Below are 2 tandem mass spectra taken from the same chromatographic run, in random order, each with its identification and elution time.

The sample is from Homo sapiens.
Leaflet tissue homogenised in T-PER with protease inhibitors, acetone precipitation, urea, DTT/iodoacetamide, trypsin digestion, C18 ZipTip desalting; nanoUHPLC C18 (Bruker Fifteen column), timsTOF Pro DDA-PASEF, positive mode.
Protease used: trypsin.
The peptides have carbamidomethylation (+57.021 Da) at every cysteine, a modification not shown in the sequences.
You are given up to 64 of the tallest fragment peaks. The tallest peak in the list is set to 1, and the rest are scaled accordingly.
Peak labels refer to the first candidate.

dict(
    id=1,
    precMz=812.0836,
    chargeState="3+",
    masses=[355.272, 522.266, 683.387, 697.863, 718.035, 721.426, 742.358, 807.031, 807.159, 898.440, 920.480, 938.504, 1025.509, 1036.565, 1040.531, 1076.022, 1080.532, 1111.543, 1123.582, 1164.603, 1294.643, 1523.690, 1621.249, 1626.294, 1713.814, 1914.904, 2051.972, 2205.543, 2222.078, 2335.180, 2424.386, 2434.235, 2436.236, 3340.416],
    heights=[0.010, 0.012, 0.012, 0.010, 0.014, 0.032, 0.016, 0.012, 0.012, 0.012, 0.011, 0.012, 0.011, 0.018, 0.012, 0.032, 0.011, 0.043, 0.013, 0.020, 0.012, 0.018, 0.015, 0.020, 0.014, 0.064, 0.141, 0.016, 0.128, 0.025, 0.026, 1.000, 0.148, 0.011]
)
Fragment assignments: 721.426 y6; 1164.603 y9 +QWE; 1914.904 y15; 2051.972 y16 +H; 1076.022 y17 2+ +V; 2222.078 y18 +A; 1111.543 y18 2+; 2335.180 y19 +I; 683.387 b6; 1040.531 b9 +LDE; 1713.814 b14; 1123.582 b10-H2O; 2434.235 precursor
Top hit: VIAVHYLDETEQWEKFGLEK, 0.99
RT (min): 32.8

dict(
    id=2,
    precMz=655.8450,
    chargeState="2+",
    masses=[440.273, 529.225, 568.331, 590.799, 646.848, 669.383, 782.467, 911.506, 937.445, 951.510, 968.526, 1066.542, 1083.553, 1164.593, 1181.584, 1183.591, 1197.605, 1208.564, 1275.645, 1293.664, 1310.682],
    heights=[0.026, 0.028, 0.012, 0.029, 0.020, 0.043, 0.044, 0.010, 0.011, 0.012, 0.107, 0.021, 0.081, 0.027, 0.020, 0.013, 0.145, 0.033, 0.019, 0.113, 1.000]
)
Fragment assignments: 440.273 y3 +HRK; 568.331 y4 +Q; 669.383 y5 +T; 782.467 y6 +I; 911.506 y7 +E; 968.526 y8 +G; 1083.553 y9 +N[+0.9840]; 1197.605 y10 +N; 529.225 b5; 951.510 y8-NH3; 1310.682 precursor
Top hit: LNN[+0.9840]GEITQHRK, 0.99
RT (min): 7.6